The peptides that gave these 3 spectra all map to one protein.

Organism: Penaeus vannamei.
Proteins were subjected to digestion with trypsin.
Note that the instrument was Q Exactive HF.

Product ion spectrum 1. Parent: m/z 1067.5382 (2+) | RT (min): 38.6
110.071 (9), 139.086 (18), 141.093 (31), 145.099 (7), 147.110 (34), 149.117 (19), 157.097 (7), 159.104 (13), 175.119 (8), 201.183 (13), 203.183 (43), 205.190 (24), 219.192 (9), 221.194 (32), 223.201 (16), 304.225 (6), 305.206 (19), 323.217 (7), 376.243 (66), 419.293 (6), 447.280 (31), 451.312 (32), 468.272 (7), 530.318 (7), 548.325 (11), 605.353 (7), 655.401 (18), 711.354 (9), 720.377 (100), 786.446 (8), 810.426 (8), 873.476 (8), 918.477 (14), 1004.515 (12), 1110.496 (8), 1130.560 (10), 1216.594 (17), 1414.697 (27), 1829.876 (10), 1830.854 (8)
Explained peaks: 376.243 (b1), 419.293 (a2), 447.280 (b2), 451.312 (y1), 530.318 (b3-H2O), 548.325 (b3), 605.353 (b4), 655.401 (y3), 720.377 (b5), 786.446 (y4), 873.476 (y5), 918.477 (b7), 1004.515 (y6), 1130.560 (b9), 1216.594 (y8), 1414.697 (y10)
Assignment: [iTRAQ8plex]-AATGDPTPDMSMGFK[iTRAQ8plex]
Conf.: secure

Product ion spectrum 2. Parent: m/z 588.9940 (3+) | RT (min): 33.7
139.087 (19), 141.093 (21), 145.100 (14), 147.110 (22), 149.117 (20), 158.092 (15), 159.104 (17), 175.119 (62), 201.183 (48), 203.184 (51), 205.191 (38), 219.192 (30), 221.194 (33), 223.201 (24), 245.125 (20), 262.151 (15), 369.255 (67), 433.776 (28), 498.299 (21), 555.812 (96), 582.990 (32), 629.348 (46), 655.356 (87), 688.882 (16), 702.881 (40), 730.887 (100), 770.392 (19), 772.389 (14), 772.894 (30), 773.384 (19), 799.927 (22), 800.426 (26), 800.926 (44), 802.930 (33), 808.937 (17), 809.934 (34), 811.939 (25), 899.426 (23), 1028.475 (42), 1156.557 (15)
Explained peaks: 158.092 (y1-NH3), 175.119 (y1), 245.125 (y2-NH3), 262.151 (y2), 369.255 (b1(2+)), 433.776 (b2(2+)), 498.299 (b3(2+)), 555.812 (b4(2+)), 582.990 (p-H2O(3+)), 629.348 (b5(2+)), 655.356 (y5), 702.881 (b6(2+)), 770.392 (y6), 899.426 (y7), 1028.475 (y8)
Assignment: [iTRAQ8plex]-K[iTRAQ8plex]EEDFFVSR
Conf.: secure

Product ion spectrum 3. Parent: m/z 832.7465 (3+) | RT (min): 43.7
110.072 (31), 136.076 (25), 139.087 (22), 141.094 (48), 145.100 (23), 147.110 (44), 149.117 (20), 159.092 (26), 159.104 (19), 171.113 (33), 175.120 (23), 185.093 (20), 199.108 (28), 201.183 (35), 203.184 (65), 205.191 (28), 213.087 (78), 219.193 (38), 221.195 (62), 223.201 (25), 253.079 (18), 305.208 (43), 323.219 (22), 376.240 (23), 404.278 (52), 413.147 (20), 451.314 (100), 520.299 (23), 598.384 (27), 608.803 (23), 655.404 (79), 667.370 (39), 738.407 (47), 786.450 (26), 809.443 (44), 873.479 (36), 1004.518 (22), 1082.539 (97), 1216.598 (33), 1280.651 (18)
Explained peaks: 171.113 (int(PT-CO)), 185.093 (int(DP-CO)), 199.108 (int(PT)), 213.087 (int(DP)), 451.314 (y1), 520.299 (b2), 598.384 (y2), 608.803 (y8(2+)), 655.404 (y3), 667.370 (b3), 738.407 (b4), 786.450 (y4), 809.443 (b5), 873.479 (y5), 1004.518 (y6), 1082.539 (b8), 1216.598 (y8)
Assignment: [iTRAQ8plex]-TNFAATGDPTPDMSMGFK[iTRAQ8plex]
Conf.: secure

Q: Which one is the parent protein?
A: JHE-like carboxylesterase 1 (C7M84_015701, A0A3R7QG22).

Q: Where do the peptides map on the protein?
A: KEEDFFVSR (467-475), TNFAATGDPTPDMSMGFK (482-499), AATGDPTPDMSMGFK (485-499).

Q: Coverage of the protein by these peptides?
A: Out of 549 residues, 27; that is 5%.